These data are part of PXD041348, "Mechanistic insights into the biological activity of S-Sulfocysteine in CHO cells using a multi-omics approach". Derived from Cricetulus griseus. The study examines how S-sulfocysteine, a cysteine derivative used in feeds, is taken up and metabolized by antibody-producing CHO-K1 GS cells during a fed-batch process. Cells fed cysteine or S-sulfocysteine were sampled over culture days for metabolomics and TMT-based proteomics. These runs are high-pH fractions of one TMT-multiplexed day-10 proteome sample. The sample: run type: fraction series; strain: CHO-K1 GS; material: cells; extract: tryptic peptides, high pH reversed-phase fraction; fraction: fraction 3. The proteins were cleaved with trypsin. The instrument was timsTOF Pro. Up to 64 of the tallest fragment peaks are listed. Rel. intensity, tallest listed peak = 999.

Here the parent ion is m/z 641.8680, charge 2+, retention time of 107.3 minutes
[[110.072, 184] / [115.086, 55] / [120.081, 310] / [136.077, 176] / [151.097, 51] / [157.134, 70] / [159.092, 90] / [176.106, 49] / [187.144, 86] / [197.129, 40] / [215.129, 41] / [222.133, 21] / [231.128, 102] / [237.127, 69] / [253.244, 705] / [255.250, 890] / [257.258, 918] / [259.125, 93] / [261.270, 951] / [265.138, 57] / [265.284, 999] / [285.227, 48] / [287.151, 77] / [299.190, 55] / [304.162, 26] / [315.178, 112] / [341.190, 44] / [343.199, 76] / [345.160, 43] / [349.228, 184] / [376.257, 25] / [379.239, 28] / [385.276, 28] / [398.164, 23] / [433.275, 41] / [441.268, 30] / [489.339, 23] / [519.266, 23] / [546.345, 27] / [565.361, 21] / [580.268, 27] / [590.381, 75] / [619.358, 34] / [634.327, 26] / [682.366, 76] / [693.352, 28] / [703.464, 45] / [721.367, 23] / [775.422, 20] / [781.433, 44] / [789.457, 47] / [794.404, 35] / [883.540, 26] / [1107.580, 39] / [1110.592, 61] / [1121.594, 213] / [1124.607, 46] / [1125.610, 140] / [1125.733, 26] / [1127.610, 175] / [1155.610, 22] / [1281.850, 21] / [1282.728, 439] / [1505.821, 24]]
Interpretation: (tmtpro)-AITIFQ(deam)ER (50%)
Observed mass: 1281.721 Da
Ion assignments:
- 304.162: y2
- 580.268: y4
- 693.352: y5
- 794.404: y6
- 376.257: b1
- 489.339: b2
- 590.381: b3
- 703.464: b4
- 1282.728: p
- 120.081: immonium F